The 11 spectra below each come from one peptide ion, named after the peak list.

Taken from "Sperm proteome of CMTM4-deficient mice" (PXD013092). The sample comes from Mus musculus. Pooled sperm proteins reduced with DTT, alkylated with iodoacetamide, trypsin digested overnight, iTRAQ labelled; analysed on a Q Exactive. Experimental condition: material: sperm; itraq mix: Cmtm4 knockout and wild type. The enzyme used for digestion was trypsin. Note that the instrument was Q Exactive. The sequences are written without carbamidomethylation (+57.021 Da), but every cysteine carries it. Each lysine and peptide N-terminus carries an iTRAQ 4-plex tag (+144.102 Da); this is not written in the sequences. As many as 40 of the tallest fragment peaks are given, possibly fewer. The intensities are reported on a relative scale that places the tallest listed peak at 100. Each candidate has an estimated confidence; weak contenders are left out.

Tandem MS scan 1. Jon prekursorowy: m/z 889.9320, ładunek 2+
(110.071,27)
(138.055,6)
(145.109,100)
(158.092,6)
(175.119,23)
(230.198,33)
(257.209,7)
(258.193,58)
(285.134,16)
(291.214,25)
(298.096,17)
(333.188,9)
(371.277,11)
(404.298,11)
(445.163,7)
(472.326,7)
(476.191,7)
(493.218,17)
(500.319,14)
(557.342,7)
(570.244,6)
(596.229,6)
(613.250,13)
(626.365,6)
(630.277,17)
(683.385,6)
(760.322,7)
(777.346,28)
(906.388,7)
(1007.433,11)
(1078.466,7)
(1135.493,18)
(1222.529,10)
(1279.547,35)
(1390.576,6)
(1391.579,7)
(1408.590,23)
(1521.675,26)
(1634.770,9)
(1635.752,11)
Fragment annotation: 175.119 -> y_1+ +R; 333.188 -> y_3+ +SA; 493.218 -> y_4+ +C; 630.277 -> y_5+ +H; 777.346 -> y_6+ +F; 906.388 -> y_7+ +E; 1007.433 -> y_8+ +T; 1078.466 -> y_9+ +A; 1135.493 -> y_10+ +G; 1222.529 -> y_11+ +S; 1279.547 -> y_12+ +G; 1408.590 -> y_13+ +E; 1521.675 -> y_14+ +L; 258.193 -> b_1+ +I; 371.277 -> b_2+ +L; 500.319 -> b_3+ +E; 557.342 -> b_4+ +G; 158.092 -> y_1-NH3+; 476.191 -> y_4-NH3+; 613.250 -> y_5-NH3+; 760.322 -> y_6-NH3+; 1390.576 -> y_13-H2O+; 626.365 -> b_5-H2O+; 683.385 -> b_6-H2O+; 230.198 -> a_1+; 472.326 -> a_3+; 285.134 -> internal-FH; 298.096 -> internal-HC; 445.163 -> internal-FHC; 110.071 -> Imm-H; 145.109 -> cleaved tag; 1391.579 -> y_13-H2O+ M+1
Shortlist:
- ILEGSGATEFHCSAR (prob. 99%)
Precursor mass error: -2.5 ppm
Backbone bonds with an ion: 13 of 14
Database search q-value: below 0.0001
Source protein: Copper homeostasis protein cutC homolog (Cutc, Q9D8X1)

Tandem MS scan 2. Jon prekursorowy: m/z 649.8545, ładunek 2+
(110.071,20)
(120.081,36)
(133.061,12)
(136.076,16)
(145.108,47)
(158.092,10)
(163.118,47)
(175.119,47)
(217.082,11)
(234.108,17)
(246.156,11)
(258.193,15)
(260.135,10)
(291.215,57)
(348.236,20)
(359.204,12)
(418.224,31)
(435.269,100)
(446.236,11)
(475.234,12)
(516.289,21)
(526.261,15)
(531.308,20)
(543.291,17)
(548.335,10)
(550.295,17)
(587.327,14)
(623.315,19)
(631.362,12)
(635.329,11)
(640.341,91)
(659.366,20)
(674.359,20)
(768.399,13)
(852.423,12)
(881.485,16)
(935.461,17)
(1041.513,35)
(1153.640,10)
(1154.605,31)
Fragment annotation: 175.119 -> y_1+ +R; 446.236 -> y_4+ +PSS; 543.291 -> y_5+ +P; 640.341 -> y_6+ +P; 768.399 -> y_7+ +Q; 881.485 -> y_8+ +L; 1041.513 -> y_9+ +C; 258.193 -> b_1+ +I; 418.224 -> b_2+ +C; 531.308 -> b_3+ +L; 659.366 -> b_4+ +Q; 158.092 -> y_1-NH3+; 526.261 -> y_5-NH3+; 623.315 -> y_6-NH3+; 145.108 -> cleaved tag
Shortlist:
- ICLQPPPSSR (prob. 99%)
Precursor mass error: +0.8 ppm
Backbone bonds with an ion: 7 of 9
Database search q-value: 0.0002
Source protein: Valine--tRNA ligase (Vars1, Q9Z1Q9)

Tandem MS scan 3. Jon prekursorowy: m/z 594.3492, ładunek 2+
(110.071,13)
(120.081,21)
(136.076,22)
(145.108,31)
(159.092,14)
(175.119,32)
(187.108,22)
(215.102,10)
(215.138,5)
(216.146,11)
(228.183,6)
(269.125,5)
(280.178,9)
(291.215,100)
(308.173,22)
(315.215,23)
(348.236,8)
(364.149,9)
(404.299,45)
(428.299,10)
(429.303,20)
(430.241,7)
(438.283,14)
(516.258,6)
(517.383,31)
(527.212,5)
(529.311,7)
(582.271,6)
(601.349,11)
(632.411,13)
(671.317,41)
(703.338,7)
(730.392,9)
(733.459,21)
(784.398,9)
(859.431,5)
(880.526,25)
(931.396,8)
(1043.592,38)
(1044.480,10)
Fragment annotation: 291.215 -> y_1+ +K; 404.299 -> y_2+ +I; 517.383 -> y_3+ +I; 632.411 -> y_4+ +D; 733.459 -> y_5+ +T; 880.526 -> y_6+ +F; 308.173 -> b_1+ +Y; 671.317 -> b_4+ +FTD; 784.398 -> b_5+ +I; 280.178 -> a_1+; 364.149 -> internal-FTD; 120.081 -> Imm-F; 136.076 -> Imm-Y; 145.108 -> cleaved tag
Shortlist:
- YFTDIIK (prob. 99%)
Precursor mass error: -0.3 ppm
Backbone bonds with an ion: 6 of 6
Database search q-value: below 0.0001
Source protein: Calpain-5 (Capn5, O08688)

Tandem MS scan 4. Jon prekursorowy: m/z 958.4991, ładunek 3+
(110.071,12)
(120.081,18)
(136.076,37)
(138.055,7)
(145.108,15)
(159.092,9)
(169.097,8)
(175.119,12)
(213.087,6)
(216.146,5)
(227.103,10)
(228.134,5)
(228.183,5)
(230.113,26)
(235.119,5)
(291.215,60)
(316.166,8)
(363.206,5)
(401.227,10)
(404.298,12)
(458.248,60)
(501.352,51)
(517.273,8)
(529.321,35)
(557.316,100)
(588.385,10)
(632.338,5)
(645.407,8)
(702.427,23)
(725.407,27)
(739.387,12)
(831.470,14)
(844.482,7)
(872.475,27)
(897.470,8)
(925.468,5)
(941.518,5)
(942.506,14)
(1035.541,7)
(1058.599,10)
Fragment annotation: 291.215 -> y_1+ +K; 404.298 -> y_2+ +I; 501.352 -> y_3+ +P; 588.385 -> y_4+ +S; 645.407 -> y_5+ +G; 702.427 -> y_6+ +G; 831.470 -> y_7+ +E; 1058.599 -> y_9+ +VQ; 216.146 -> b_1+ +A; 401.227 -> b_4+ +GGA; 458.248 -> b_5+ +G; 557.316 -> b_6+ +V; 725.407 -> b_8+ +PA; 872.475 -> b_9+ +F; 1035.541 -> b_10+ +Y; 941.518 -> y_8-H2O+; 942.506 -> y_8-NH3+; 529.321 -> a_6+; 844.482 -> a_9+; 169.097 -> internal-PA; 228.134 -> internal-VQ; 316.166 -> internal-PAF; 120.081 -> Imm-F; 136.076 -> Imm-Y; 145.108 -> cleaved tag
Shortlist:
- AGGAGVPAFYTSTGYGTLVQEGGSPIK (prob. 99%)
Precursor mass error: -3.3 ppm
Backbone bonds with an ion: 15 of 26
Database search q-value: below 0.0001
Source protein: Succinyl-CoA:3-ketoacid coenzyme A transferase 1, mitochondrial (Oxct1, Q9D0K2)

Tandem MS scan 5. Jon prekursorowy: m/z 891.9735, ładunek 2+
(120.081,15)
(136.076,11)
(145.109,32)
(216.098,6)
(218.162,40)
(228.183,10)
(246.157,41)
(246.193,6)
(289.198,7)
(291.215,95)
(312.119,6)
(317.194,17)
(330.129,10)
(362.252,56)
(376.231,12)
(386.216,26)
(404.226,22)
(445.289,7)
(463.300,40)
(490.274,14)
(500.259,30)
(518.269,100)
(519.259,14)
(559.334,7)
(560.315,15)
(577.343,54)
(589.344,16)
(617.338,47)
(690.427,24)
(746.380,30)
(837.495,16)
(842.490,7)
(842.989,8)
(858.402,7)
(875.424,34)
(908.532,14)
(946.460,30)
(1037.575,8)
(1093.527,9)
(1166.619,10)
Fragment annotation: 291.215 -> y_1+ +K; 362.252 -> y_2+ +A; 463.300 -> y_3+ +T; 577.343 -> y_4+ +N; 690.427 -> y_5+ +I; 837.495 -> y_6+ +F; 908.532 -> y_7+ +A; 1037.575 -> y_8+ +E; 1166.619 -> y_9+ +E; 246.157 -> b_1+ +T; 317.194 -> b_2+ +A; 404.226 -> b_3+ +S; 518.269 -> b_4+ +N; 617.338 -> b_5+ +V; 746.380 -> b_6+ +E; 875.424 -> b_7+ +E; 946.460 -> b_8+ +A; 1093.527 -> b_9+ +F; 445.289 -> y_3-H2O+; 559.334 -> y_4-H2O+; 560.315 -> y_4-NH3+; 386.216 -> b_3-H2O+; 500.259 -> b_4-H2O+; 858.402 -> b_7-NH3+; 218.162 -> a_1+; 289.198 -> a_2+; 376.231 -> a_3+; 490.274 -> a_4+; 589.344 -> a_5+; 216.098 -> internal-NT; 312.119 -> internal-EEA-H2O; 330.129 -> internal-EEA; 120.081 -> Imm-F; 145.109 -> cleaved tag
Shortlist:
- TASNVEEAFINTAK (prob. 99%)
Precursor mass error: -4.4 ppm
Backbone bonds with an ion: 13 of 13
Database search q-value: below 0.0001
Source protein: Ras-related protein Rab-2A (Rab2a, P53994)

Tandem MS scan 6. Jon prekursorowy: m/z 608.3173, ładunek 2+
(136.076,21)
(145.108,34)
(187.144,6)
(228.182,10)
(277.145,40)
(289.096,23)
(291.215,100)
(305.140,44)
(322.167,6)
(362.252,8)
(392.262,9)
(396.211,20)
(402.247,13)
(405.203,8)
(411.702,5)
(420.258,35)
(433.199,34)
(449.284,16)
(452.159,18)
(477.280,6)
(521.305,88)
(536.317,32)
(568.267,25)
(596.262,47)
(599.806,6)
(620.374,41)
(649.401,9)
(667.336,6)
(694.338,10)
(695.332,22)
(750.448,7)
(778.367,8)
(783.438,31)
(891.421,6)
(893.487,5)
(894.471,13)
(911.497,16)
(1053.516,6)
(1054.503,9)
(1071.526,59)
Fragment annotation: 291.215 -> y_1+ +K; 420.258 -> y_2+ +E; 521.305 -> y_3+ +T; 620.374 -> y_4+ +V; 783.438 -> y_5+ +Y; 911.497 -> y_6+ +Q; 305.140 -> b_1+ +C; 433.199 -> b_2+ +Q; 596.262 -> b_3+ +Y; 695.332 -> b_4+ +V; 402.247 -> y_2-H2O+; 893.487 -> y_6-H2O+; 894.471 -> y_6-NH3+; 778.367 -> b_5-H2O+; 277.145 -> a_1+; 405.203 -> a_2+; 568.267 -> a_3+; 667.336 -> a_4+; 599.806 -> prec-NH3++; 136.076 -> Imm-Y; 145.108 -> cleaved tag
Shortlist:
- CQYVTEK (prob. 99%)
Precursor mass error: -0.7 ppm
Backbone bonds with an ion: 6 of 6
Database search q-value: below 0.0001

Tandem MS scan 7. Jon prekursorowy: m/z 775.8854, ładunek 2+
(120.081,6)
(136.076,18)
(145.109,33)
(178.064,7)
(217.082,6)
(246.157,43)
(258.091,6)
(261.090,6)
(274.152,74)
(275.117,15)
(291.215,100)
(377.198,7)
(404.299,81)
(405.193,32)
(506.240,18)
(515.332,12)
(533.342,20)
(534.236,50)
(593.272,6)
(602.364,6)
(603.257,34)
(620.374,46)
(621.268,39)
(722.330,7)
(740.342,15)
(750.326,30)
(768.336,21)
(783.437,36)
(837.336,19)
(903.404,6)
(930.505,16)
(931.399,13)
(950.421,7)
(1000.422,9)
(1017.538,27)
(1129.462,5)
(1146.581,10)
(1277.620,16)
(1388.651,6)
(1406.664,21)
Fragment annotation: 291.215 -> y_1+ +K; 404.299 -> y_2+ +L; 533.342 -> y_3+ +E; 620.374 -> y_4+ +S; 783.437 -> y_5+ +Y; 930.505 -> y_6+ +F; 1017.538 -> y_7+ +S; 1146.581 -> y_8+ +E; 1277.620 -> y_9+ +M; 274.152 -> b_1+ +E; 405.193 -> b_2+ +M; 534.236 -> b_3+ +E; 621.268 -> b_4+ +S; 768.336 -> b_5+ +F; 931.399 -> b_6+ +Y; 515.332 -> y_3-H2O+; 602.364 -> y_4-H2O+; 603.257 -> b_4-H2O+; 750.326 -> b_5-H2O+; 1000.422 -> b_7-H2O+; 1129.462 -> b_8-H2O+; 246.157 -> a_1+; 377.198 -> a_2+; 506.240 -> a_3+; 593.272 -> a_4+; 740.342 -> a_5+; 903.404 -> a_6+; 217.082 -> internal-ES; 261.090 -> internal-ME; 120.081 -> Imm-F; 136.076 -> Imm-Y; 145.109 -> cleaved tag
Shortlist:
- EMESFYSELK (prob. 99%)
Precursor mass error: -1.0 ppm
Backbone bonds with an ion: 9 of 9
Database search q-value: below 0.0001
Source protein: Tektin-2 (Tekt2, Q922G7)

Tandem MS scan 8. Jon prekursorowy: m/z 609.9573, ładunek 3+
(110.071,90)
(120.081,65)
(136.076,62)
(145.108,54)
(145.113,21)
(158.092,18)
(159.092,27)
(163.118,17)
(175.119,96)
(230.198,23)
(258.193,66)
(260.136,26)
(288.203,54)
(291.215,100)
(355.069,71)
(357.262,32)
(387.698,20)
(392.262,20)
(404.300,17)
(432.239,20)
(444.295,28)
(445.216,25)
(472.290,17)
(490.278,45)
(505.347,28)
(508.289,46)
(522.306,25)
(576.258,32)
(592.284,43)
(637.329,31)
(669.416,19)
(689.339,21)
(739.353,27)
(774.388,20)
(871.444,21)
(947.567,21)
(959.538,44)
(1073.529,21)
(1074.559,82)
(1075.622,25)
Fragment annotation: 175.119 -> y_1+ +R; 522.306 -> y_4+ +FVT; 637.329 -> y_5+ +D; 774.388 -> y_6+ +H; 387.698 -> y_6++; 871.444 -> y_7+ +P; 445.216 -> b_3+ +NGE; 592.284 -> b_4+ +F; 739.353 -> b_5+ +F; 158.092 -> y_1-NH3+; 110.071 -> Imm-H; 120.081 -> Imm-F; 145.108 -> cleaved tag
Shortlist:
- NGEFFMSPHDFVTR (prob. 99%)
Precursor mass error: -1.7 ppm
Backbone bonds with an ion: 8 of 13
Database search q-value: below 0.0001
Source protein: Electrogenic aspartate/glutamate antiporter SLC25A13, mitochondrial (Slc25a13, Q9QXX4)

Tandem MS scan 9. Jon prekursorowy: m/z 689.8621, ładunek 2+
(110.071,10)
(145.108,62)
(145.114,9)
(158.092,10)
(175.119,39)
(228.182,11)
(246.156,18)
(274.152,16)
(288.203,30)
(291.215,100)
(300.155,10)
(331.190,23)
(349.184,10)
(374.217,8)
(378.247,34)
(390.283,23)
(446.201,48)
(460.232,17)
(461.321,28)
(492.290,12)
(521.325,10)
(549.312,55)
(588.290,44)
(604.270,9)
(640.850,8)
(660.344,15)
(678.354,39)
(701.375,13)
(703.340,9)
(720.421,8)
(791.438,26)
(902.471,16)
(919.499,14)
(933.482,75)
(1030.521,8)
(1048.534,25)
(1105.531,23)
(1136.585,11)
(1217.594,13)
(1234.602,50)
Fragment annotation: 291.215 -> y_1+ +K; 378.247 -> y_2+ +S; 492.290 -> y_3+ +N; 549.312 -> y_4+ +G; 678.354 -> y_5+ +E; 791.438 -> y_6+ +I; 919.499 -> y_7+ +Q; 1048.534 -> y_8+ +E; 331.190 -> b_1+ +W; 460.232 -> b_2+ +E; 588.290 -> b_3+ +Q; 701.375 -> b_4+ +I; 660.344 -> y_5-H2O+; 902.471 -> y_7-NH3+; 1030.521 -> y_8-H2O+; 300.155 -> internal-IEG; 145.108 -> cleaved tag
Shortlist:
- WEQIEGNSK (prob. 99%)
Precursor mass error: -2.6 ppm
Backbone bonds with an ion: 8 of 8
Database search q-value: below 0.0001
Source protein: Polypeptide N-acetylgalactosaminyltransferase 2 (Galnt2, Q6PB93)

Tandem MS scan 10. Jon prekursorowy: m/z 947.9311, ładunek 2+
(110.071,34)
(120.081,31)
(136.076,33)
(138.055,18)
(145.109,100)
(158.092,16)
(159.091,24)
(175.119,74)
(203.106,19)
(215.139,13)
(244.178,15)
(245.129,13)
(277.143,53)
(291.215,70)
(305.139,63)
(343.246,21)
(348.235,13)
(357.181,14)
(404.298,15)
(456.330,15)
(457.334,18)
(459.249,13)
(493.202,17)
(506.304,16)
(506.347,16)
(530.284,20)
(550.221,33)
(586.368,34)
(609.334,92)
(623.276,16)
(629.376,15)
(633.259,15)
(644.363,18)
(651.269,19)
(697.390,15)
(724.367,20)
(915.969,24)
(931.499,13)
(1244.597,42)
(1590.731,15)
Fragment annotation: 175.119 -> y_1+ +R; 609.334 -> y_5+; 724.367 -> y_6+ +D; 1244.597 -> y_10+; 1590.731 -> y_14+; 305.139 -> b_1+ +C; 493.202 -> b_3+ +MG; 550.221 -> b_4+ +G; 651.269 -> b_5+ +T; 158.092 -> y_1-NH3+; 633.259 -> b_5-H2O+; 277.143 -> a_1+; 623.276 -> a_5+; 245.129 -> internal-PF; 120.081 -> Imm-F; 145.109 -> cleaved tag
Shortlist:
- CMGGTPFFEDSSLFR (prob. 99%)
Precursor mass error: -1.8 ppm
Backbone bonds with an ion: 7 of 14
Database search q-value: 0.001
Source protein: Fibrous sheath-interacting protein 2 (Fsip2, A2ARZ3)

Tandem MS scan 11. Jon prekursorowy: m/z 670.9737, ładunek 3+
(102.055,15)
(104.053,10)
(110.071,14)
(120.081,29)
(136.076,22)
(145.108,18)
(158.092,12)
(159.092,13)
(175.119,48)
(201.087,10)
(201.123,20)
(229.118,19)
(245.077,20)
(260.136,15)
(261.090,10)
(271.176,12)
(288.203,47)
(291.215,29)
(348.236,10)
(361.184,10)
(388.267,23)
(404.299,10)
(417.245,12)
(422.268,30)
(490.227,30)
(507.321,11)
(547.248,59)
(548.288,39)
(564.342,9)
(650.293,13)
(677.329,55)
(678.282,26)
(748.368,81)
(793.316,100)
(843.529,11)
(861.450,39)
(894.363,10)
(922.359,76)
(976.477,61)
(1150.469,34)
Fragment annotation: 175.119 -> y_1+ +R; 288.203 -> y_2+ +L; 417.245 -> y_3+ +E; 548.288 -> y_4+ +M; 677.329 -> y_5+ +E; 748.368 -> y_6+ +A; 861.450 -> y_7+ +L; 976.477 -> y_8+ +D; 260.136 -> b_1+ +D; 361.184 -> b_2+ +T; 490.227 -> b_3+ +E; 547.248 -> b_4+ +G; 678.282 -> b_5+ +M; 793.316 -> b_6+ +D; 922.359 -> b_7+ +E; 1150.469 -> b_9+ +ID; 158.092 -> y_1-NH3+; 271.176 -> y_2-NH3+; 650.293 -> a_5+; 894.363 -> a_7+; 201.087 -> internal-AE; 201.123 -> internal-ID-CO; 229.118 -> internal-ID; 245.077 -> internal-DE; 261.090 -> internal-EM; 102.055 -> Imm-E; 104.053 -> Imm-M; 145.108 -> cleaved tag
Shortlist:
- DTEGMDEIDLAEMELR (prob. 99%)
Precursor mass error: -2.5 ppm
Backbone bonds with an ion: 15 of 15
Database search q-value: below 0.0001
Source protein: Plasma membrane calcium-transporting ATPase 4 (Atp2b4, Q6Q477)